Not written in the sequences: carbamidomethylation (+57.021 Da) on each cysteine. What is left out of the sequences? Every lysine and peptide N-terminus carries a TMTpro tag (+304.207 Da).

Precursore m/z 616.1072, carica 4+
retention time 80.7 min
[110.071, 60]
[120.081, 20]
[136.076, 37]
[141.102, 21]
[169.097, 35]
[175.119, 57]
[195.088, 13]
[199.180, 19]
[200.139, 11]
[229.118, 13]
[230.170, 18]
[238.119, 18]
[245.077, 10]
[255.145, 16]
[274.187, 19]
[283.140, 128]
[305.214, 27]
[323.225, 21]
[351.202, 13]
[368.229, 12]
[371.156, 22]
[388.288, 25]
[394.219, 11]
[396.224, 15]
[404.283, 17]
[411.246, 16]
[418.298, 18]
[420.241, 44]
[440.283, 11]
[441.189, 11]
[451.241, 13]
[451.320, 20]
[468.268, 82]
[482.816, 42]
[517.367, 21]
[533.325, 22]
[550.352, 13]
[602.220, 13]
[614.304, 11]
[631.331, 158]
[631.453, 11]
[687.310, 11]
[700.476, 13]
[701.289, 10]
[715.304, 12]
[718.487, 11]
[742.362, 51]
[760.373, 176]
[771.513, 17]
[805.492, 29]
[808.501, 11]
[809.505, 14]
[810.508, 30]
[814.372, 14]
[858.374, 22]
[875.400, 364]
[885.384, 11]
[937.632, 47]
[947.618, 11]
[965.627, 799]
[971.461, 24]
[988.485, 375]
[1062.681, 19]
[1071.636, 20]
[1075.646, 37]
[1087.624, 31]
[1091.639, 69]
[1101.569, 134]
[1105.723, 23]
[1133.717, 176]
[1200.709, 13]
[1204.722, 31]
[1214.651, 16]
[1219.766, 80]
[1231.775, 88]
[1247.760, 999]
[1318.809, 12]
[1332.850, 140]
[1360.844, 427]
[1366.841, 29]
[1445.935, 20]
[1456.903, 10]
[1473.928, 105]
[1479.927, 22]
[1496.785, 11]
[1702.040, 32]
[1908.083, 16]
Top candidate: DLKPANILLDEYGHVR (99%)
Modifications: only the fixed ones | Chemical formula: C99[13C]14H183N25[15N]4O31 | Monoisotopic mass: 2460.3986 Da | Error: +0.4 ppm | Intensity explained: 84% | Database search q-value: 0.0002 | Neutral mass: 2460.400 Da | Order taken from the database: none
Peak labels: [(110.071, "immonium H"), (136.076, "immonium Y"), (141.102, "int PA-CO"), (169.097, "int PA"), (175.119, "y1"), (195.088, "int GH"), (229.118, "int LD"), (245.077, "int DE"), (274.187, "y2"), (283.140, "int PAN"), (305.214, "whole tag"), (394.219, "y3-NH3"), (396.224, "int PANI"), (411.246, "y3"), (420.241, "b1"), (451.241, "y4-NH3"), (468.268, "y4"), (533.325, "b2"), (614.304, "y5-NH3"), (631.331, "y5"), (742.362, "y6-H2O"), (760.373, "y6"), (858.374, "y7-NH3"), (875.400, "y7"), (937.632, "a3"), (947.618, "b3-H2O"), (965.627, "b3"), (971.461, "y8-NH3"), (988.485, "y8"), (1062.681, "b4"), (1101.569, "y9"), (1105.723, "a5"), (1133.717, "b5"), (1214.651, "y10"), (1219.766, "a6"), (1247.760, "b6"), (1332.850, "a7"), (1360.844, "b7"), (1445.935, "a8"), (1456.903, "b8-NH3"), (1473.928, "b8"), (1496.785, "y13"), (1702.040, "b10")]

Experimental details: Sampled organism(s): Rattus norvegicus. Protein cleavage by trypsin. Spectrometer: Q Exactive HF.